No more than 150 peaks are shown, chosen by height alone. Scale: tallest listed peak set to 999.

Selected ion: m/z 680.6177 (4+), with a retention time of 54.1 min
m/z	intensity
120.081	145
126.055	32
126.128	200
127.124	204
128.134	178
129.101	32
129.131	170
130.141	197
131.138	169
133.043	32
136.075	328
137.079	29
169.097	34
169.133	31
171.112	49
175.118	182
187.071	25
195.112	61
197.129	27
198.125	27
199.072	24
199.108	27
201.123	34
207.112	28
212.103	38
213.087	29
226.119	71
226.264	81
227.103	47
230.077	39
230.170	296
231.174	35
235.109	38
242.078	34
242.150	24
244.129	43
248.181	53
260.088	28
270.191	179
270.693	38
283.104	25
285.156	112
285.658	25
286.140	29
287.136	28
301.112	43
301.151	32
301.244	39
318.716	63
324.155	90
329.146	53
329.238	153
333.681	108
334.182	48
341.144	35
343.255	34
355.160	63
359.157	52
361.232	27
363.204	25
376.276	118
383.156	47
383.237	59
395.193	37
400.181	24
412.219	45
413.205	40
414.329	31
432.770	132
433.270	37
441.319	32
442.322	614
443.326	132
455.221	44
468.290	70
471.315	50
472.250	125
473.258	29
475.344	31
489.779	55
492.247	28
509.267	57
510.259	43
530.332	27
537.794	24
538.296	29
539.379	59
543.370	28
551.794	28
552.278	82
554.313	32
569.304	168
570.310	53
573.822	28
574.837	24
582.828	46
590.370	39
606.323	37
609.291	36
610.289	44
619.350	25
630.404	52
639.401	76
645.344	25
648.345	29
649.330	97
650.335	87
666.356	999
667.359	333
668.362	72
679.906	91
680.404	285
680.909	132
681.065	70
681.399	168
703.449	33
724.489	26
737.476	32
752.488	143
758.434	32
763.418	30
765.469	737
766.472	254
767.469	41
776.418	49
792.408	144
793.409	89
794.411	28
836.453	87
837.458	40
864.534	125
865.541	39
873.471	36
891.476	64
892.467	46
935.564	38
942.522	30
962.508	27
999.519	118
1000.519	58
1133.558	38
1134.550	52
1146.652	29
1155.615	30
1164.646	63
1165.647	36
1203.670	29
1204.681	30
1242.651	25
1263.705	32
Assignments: 175.118 -> y1, 472.250 -> y4, 569.304 -> y5, 285.156 -> y5(2+), 666.356 -> y6, 333.681 -> y6(2+), 836.453 -> y8, 999.519 -> y9, 1155.615 -> y11, 1242.651 -> y12, 329.238 -> b1, 442.322 -> b2, 539.379 -> b3, 765.469 -> b5, 864.534 -> b6, 935.564 -> b7, 1164.646 -> b10, 1263.705 -> b11, 287.136 -> y2-17, 455.221 -> y4-17, 552.278 -> y5-17, 648.345 -> y6-18, 649.330 -> y6-17, 301.244 -> a1, 414.329 -> a2, 737.476 -> a5, 169.097 -> internal PA, 169.133 -> internal VP-28, 171.112 -> internal VA, 187.071 -> internal AD, 195.112 -> internal PP, 197.129 -> internal VP, 199.108 -> internal PE-28, 207.112 -> internal YA-28, 226.119 -> internal SGV-18, 227.103 -> internal PE, 230.077 -> internal DGG, 235.109 -> internal YA, 242.078 -> internal DSG-18, 244.129 -> internal SGV, 260.088 -> internal DSG, 286.140 -> internal VAD, 301.112 -> internal ADGG, 324.155 -> internal PPE, 329.146 -> internal DGGV, 359.157 -> internal VDSG, 363.204 -> internal PPPA, 395.193 -> internal PPAE, 492.247 -> internal PPPAE, 609.291 -> internal PPEVAD, 136.075 -> imm. Y, 230.170 -> cleaved tag, 126.128 -> tag reporter, 127.124 -> tag reporter, 128.134 -> tag reporter, 129.131 -> tag reporter, 130.141 -> tag reporter, 131.138 -> tag reporter, 137.079 -> imm. Y isotope, 231.174 -> cleaved tag isotope, 285.658 -> y5(2+) isotope, 334.182 -> y6(2+) isotope, 443.326 -> b2 isotope, 570.310 -> y5 isotope, 667.359 -> y6 isotope, 668.362 -> y6 2nd isotope, 766.472 -> b5 isotope, 767.469 -> b5 2nd isotope, 837.458 -> y8 isotope, 865.541 -> b6 isotope, 1000.519 -> y9 isotope, 1165.647 -> b10 isotope
Best hit: (tmt)-VLPPEVADGGVVDSGVYAVPPPAER
Reliability: 99%
Not ruled out: none in contention
Formula: C120[13C]4H196N29[15N]O38; Calculated mass: 2718.4431 Da; Mass error: -0.5 ppm; Share of listed intensity explained: 65%; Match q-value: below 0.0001; Protein match: Breast cancer anti-estrogen resistance protein 1 (BCAR1, P56945); Protein positions: 394-418; Residues the ladder does not order: P4-E5, D8-G10, V12-D13, G15-V16, A18-V19, P22-E24

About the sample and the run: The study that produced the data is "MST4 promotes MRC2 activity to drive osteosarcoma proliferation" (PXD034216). Taxonomy: Homo sapiens. Digestion protease: trypsin. Acquisition: HCD on Orbitrap Fusion.